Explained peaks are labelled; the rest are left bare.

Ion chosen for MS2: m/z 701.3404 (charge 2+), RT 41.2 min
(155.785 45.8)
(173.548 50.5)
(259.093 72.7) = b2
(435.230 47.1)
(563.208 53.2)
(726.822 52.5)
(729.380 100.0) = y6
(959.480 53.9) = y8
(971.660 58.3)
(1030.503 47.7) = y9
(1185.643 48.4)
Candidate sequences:
1. EEIAETPIEENK [probable]
Formula: C59H96N14O25; Calculated monoisotopic mass: 1400.6671 Da; Share of listed intensity explained: 44%; Bonds covered: 4 of 11; Neutral mass: 1400.666 Da; Order not fixed by the main ion series: E5-T6, P7-K12

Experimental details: The material is from Plasmodium berghei ANKA. The study examines how the cGMP-dependent protein kinase PKG controls calcium signals in malaria parasites through its partner protein ICM1. Phosphoproteomic analysis in Plasmodium berghei gametocytes maps a densely phosphorylated ICM1 region whose phosphorylation depends on PKG activity. Conditions of this sample: strain: ANKA. Digestion: trypsin. Run on Orbitrap Fusion Lumos.